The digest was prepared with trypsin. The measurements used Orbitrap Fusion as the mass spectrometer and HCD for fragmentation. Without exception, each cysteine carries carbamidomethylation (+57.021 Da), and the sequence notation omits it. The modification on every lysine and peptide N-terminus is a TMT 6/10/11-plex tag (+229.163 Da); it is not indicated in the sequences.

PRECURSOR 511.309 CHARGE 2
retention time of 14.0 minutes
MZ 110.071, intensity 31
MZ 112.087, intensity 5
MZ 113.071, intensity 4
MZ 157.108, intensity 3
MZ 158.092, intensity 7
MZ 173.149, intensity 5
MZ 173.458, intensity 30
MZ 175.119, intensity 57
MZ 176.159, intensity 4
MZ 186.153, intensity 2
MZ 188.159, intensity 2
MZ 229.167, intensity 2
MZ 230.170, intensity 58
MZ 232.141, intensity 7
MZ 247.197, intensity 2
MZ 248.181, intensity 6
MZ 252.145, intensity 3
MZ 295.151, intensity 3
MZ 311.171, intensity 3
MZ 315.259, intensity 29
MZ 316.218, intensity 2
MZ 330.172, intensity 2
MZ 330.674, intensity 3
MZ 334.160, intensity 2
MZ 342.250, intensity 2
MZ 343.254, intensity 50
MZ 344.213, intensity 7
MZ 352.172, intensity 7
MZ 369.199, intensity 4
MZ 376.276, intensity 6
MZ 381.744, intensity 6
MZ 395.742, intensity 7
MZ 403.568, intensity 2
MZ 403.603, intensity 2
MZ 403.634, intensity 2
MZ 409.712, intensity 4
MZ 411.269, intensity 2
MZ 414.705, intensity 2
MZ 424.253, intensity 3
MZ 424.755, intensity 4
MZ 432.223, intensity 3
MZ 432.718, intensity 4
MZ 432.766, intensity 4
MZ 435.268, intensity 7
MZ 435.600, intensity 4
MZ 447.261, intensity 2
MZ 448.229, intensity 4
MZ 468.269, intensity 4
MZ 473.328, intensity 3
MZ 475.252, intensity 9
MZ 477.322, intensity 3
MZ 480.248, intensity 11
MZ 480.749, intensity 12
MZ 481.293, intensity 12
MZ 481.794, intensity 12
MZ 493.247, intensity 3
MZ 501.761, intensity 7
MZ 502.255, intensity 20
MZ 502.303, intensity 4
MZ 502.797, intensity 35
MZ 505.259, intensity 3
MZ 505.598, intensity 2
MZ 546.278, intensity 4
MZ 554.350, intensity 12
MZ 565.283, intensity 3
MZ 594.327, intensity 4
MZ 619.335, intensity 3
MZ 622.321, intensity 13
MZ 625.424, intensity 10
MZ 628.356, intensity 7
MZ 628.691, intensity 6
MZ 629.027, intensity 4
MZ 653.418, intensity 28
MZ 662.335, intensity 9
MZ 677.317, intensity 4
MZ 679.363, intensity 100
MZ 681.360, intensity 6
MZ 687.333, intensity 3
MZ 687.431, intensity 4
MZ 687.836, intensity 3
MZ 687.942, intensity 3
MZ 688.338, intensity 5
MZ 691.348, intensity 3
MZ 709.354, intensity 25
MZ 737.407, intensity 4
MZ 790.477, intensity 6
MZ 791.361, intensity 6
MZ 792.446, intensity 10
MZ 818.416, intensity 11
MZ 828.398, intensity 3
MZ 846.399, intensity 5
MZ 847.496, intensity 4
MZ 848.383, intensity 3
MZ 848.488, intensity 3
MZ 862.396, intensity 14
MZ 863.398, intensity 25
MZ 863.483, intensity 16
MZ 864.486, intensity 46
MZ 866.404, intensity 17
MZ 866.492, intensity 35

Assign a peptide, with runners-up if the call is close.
{"LPNVHGR": "confident, 98%"}

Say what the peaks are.
- imm(H), 110.07
- imm(R-NH3), 112.09
- y(1)-H2O, 157.11
- y(1)-NH3, 158.09
- y(1), 175.12
- tag ion, 230.17
- y(2), 232.14
- internal PNV, 311.17
- a(1), 315.26
- b(1), 343.25
- y(3)-NH3, 352.17
- y(3), 369.20
- b(5)++, 395.74
- b(6)++, 424.25
- internal PNVH, 448.23
- y(4), 468.27
- precursor-H2O++, 502.30
- precursor-NH3++, 502.80
- b(3), 554.35
- y(5)-NH3, 565.28
- a(4), 625.42
- b(4), 653.42
- y(6)-NH3, 662.34
- y(6), 679.36
- b(5), 790.48
- b(6), 847.50

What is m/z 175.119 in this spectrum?
At m/z 175.119 the ion is y(1), which denotes the last residue (R), charge 1+.

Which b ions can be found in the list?
b1, b3, b4, b5 and b6.

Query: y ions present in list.
y1, y2, y3, y4 and y6.

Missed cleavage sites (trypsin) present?
No missed sites.